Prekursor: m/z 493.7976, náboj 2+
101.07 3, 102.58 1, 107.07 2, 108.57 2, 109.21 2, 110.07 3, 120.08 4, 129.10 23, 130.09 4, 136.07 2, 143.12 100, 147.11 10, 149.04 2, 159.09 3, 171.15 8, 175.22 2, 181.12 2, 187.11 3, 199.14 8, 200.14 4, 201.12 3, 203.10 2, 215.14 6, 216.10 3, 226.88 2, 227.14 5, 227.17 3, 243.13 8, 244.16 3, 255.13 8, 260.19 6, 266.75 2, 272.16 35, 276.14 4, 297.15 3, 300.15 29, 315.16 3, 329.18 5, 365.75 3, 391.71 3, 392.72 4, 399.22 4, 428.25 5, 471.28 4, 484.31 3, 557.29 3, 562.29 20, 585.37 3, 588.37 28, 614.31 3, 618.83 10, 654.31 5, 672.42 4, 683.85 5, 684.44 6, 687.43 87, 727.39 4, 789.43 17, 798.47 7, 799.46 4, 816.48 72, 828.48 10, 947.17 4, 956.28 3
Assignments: 147.11: y(1); 260.19: y(2); 588.37: y(5); 687.43: y(6); 816.48: y(7); 300.15: b(2); 399.22: b(3); 614.31: b(5); 727.39: b(6); 129.10: y(1)-H2O; 130.09: y(1)-NH3; 798.47: y(7)-H2O; 799.46: y(7)-NH3; 143.12: a(1); 272.16: a(2); 187.11: int VS; 216.10: int SQ; 227.17: int LL; 297.15: int VSQ-H2O; 315.16: int VSQ; 329.18: int SQL; 428.25: int VSQL; 101.07: Q immonium
Putative IDs:
* [Carbamidomethyl]-IEVSQLLK, low
* [Carbamidomethyl]-LEVSQILK, low
Neutral mass: 985.581 Da

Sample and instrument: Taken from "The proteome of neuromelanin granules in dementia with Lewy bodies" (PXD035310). The sample material stems from Homo sapiens. Exploratory study of the proteome of neuromelanin granules and the surrounding substantia nigra tissue, isolated by laser microdissection from post-mortem brains of dementia with Lewy bodies cases and healthy controls. Global label-free data-dependent proteomics was validated by targeted parallel reaction monitoring. Digest: trypsin. Instrument and fragmentation method: Orbitrap Fusion Lumos, HCD.